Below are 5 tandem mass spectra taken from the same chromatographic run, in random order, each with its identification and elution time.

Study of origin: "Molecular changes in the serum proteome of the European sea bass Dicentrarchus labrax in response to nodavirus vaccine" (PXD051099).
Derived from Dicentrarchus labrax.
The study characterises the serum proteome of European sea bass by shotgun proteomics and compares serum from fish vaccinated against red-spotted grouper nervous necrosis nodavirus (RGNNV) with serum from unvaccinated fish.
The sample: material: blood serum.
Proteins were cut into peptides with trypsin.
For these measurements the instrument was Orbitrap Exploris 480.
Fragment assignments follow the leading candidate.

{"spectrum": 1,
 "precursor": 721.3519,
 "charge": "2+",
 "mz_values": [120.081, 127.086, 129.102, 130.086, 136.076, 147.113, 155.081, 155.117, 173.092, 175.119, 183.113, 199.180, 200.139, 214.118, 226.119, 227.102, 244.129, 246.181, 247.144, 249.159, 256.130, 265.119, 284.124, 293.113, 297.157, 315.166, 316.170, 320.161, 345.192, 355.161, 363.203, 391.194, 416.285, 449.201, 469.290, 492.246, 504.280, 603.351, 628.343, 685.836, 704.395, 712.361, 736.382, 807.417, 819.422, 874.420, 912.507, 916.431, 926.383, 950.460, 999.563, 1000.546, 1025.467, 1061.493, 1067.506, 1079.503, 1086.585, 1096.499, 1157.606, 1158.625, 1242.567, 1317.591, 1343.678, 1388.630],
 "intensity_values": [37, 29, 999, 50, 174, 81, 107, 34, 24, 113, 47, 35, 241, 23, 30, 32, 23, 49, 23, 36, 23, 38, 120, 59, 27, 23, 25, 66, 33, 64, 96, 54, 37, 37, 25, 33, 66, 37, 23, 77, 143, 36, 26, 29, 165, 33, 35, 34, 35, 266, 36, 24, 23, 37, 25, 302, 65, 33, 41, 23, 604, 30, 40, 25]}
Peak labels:
  1242.567 y10+
  1079.503 y9+
  950.460 y8+
  200.139 b2+
  136.076 imm. Y
  819.422 y7+
  704.395 y6+
  175.119 y1+
  363.203 b3+
  685.836 y11++
  504.280 y4+
  293.113 internal YE
  391.194 y3+
  183.113 b2-NH3+
  265.119 internal YE-CO
  603.351 y5+
  1061.493 y9-H2O+
  345.192 b3-H2O+
  492.246 b4+
Proposed sequence: AKYEMDTVLSER
Probability correct: 0.99
Close rivals: none close
Recorded at 51.3 min

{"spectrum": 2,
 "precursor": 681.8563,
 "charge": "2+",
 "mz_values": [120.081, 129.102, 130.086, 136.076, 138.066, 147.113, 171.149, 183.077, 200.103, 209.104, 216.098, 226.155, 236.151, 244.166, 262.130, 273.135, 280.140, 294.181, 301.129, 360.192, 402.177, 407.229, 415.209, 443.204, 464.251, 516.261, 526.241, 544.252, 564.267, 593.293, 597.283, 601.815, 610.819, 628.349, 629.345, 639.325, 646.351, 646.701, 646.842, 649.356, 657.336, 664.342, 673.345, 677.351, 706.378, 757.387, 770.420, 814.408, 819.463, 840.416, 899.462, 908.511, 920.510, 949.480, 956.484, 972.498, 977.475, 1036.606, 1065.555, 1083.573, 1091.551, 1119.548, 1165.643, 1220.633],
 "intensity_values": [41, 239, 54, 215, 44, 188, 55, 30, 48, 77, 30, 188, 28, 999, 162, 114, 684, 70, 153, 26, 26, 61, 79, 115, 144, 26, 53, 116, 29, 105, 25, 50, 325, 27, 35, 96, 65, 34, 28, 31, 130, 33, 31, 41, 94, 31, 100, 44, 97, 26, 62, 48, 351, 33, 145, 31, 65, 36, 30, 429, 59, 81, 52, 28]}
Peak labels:
  244.166 y2+
  280.140 b3+
  1083.573 y9+
  920.510 y8+
  610.819 y10++
  129.102 y1-H2O+
  136.076 imm. Y
  147.113 y1+
  226.155 y2-H2O+
  262.130 b3-H2O+
  301.129 internal HY
  956.484 b9+
  464.251 y4+
  657.336 b6+
  544.252 b5+
  443.204 b4+
  273.135 internal HY-CO
  593.293 y5+
  770.420 b7+
  819.463 y7+
  639.325 b6-H2O+
  706.378 y6+
  1119.548 b10+
  415.209 a4+
  209.104 internal AH
  899.462 b8+
  407.229 y3+
  1091.551 a10+
  130.086 y1-NH3+
  526.241 b5-H2O+
  601.815 y10-H2O++
  629.345 a6+
  673.345 prec-NH3++
  1065.555 y9-H2O+
  1220.633 y10+
  402.177 internal HYT
Proposed sequence: AAHYTLIEGYPK
Probability correct: 0.99
Close rivals: none close
Recorded at 40.9 min

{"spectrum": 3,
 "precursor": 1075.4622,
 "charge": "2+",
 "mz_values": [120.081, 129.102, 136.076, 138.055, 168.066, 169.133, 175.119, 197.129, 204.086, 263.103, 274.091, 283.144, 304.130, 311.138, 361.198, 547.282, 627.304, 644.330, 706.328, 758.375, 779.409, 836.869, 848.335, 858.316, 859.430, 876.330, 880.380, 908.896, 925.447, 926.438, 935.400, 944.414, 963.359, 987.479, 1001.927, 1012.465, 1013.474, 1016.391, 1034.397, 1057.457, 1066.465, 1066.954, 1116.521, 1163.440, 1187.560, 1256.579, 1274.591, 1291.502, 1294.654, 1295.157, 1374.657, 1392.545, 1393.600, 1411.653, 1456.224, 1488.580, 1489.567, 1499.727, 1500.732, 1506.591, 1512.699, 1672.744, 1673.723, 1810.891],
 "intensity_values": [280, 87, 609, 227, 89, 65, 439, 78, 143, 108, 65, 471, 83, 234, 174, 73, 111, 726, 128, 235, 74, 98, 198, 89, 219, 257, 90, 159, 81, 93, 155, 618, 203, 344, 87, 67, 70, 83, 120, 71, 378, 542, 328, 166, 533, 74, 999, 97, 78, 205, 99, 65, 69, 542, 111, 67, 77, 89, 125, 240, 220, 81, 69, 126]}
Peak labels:
  1274.591 y10+
  644.330 y4+
  944.414 y16++
  1066.954 prec-NH3++
  1411.653 y11+
  1187.560 y9+
  175.119 y1+
  1066.465 prec-H2O++
  987.479 y7+
  1116.521 y8+
  120.081 imm. F
  876.330 b8+
  1506.591 b14+
  758.375 y5+
  1512.699 y12+
  963.359 b9+
  848.335 a8+
  361.198 y2+
  1163.440 b11+
  908.896 y15++
  935.400 y16-H2O++
  706.328 y11++
  1034.397 b10+
  627.304 y4-NH3+
  263.103 b2+
  836.869 y13++
  1291.502 b12+
  880.380 y14++
  858.316 b8-H2O+
  1001.927 y17++
  1016.391 b10-H2O+
  1489.567 b14-NH3+
  1256.579 y10-H2O+
  547.282 y3+
  1488.580 b14-H2O+
  1392.545 b13+
Proposed sequence: FDAGSC(+57.02)THSAEQTNPWWR
Probability correct: 0.99
Close rivals: none close
Recorded at 72.0 min

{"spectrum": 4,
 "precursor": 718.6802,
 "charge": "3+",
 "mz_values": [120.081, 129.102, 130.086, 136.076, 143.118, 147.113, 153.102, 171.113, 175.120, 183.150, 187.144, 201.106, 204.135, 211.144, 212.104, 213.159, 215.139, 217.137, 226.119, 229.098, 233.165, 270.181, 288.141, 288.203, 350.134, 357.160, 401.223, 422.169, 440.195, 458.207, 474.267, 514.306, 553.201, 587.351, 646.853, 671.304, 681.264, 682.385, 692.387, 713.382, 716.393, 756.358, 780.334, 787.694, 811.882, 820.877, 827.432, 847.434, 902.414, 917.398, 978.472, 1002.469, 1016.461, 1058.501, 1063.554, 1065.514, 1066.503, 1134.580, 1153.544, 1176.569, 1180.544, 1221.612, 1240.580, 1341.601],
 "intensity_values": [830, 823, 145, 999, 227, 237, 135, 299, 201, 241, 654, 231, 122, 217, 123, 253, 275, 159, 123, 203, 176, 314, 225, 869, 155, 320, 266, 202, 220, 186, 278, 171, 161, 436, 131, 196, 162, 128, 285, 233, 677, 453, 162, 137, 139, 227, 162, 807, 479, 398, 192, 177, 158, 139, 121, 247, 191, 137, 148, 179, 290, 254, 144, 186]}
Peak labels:
  288.203 y2+
  120.081 imm. F
  847.434 y7+
  716.393 y6+
  587.351 y5+
  1180.544 y10+
  474.267 y4+
  1065.514 y9+
  713.382 b7+
  175.120 y1+
  978.472 y8+
  1176.569 b11+
  827.432 b8+
  350.134 internal FN(+0.98)S
Proposed sequence: LKDADAVNFN(+0.98)SMMEIADLR
Probability correct: 0.95
Close rivals: none close
Recorded at 87.5 min

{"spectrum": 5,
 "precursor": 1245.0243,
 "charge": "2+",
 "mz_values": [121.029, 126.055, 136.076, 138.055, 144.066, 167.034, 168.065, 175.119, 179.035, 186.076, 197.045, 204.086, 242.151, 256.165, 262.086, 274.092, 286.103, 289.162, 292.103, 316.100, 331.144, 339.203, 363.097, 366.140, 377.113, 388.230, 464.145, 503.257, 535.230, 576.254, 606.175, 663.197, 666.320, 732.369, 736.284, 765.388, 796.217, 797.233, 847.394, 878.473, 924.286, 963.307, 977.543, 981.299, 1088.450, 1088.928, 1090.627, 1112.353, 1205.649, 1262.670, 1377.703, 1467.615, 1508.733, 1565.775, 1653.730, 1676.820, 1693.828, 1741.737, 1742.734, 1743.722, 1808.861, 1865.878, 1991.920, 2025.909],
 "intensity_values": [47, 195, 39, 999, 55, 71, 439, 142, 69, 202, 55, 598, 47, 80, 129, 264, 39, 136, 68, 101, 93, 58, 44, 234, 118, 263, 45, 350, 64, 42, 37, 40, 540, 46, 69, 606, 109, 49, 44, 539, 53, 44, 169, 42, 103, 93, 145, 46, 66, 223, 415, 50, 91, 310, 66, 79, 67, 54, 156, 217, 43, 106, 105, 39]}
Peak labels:
  765.388 y6+
  666.320 y5+
  878.473 y7+
  1377.703 y12+
  503.257 y4+
  1565.775 y14+
  388.230 y3+
  1262.670 y11+
  977.543 y8+
  1090.627 y9+
  175.119 y1+
  289.162 y2+
  262.086 b2+
  377.113 b3+
  796.217 b7+
  1865.878 y17+
  1508.733 y13+
  1693.828 y15+
  1205.649 y10+
  924.286 b8+
  1112.353 b10+
  464.145 b4+
  363.097 internal C(+57.02)DS
  1808.861 y16+
  981.299 b9+
  2025.909 y18+
  136.076 imm. Y
Proposed sequence: TC(+57.02)DSC(+57.02)GDQGMN(+0.98)GDLVIVYDVNR
Probability correct: 0.99
Close rivals: none close
Recorded at 80.0 min